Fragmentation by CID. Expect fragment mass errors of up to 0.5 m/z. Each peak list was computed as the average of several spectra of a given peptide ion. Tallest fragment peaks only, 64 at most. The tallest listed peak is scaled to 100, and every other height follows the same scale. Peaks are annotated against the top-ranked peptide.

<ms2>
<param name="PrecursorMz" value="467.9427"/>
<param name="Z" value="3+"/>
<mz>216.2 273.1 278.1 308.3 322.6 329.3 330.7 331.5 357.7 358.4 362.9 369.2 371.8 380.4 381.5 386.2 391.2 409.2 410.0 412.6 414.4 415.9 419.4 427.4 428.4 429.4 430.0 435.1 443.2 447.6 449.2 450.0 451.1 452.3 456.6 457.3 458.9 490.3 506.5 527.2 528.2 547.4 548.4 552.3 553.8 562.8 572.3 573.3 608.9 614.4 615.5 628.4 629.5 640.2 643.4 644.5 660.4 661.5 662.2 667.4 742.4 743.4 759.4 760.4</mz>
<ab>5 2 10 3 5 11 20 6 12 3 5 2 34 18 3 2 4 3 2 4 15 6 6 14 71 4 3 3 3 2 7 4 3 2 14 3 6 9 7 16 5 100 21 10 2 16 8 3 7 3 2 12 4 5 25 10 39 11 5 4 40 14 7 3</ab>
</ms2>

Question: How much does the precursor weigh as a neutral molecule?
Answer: Multiplying (m/z − 1.00728) by 3 gives a neutral mass of 1400.806 Da.

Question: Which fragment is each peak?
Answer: 278.1 -> y2 +MK, 391.2 -> y3 +L, 490.3 -> y4 +V, 547.4 -> y5 +G, 660.4 -> y6 +I, 330.7 -> y6++, 759.4 -> y7 +V, 380.4 -> y7++, 415.9 -> y8++ +A, 216.2 -> b2 +SK, 572.3 -> b6, 742.4 -> b8 +AV, 371.8 -> b8++, 428.4 -> b9++ +I, 562.8 -> b12++ +GVL, 628.4 -> b13++ +M, 643.4 -> b7 or y6-NH3, 548.4 -> y5 isotope, 573.3 -> b6 isotope, 661.5 -> y6 isotope, 743.4 -> b8 isotope, 760.4 -> y7 isotope

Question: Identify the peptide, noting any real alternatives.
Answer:
* SKADGLAVIGVLMK: 99%

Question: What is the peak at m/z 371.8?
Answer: m/z 371.8 corresponds to b8++, i.e. the first 8 residues (SKADGLAV), charge 2+.

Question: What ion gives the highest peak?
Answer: The annotation at m/z 547.4 is y5, which stands for the last 5 residues (GVLMK), charge 1+.

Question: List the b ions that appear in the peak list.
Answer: b2, b6, b8, b9, b12 and b13.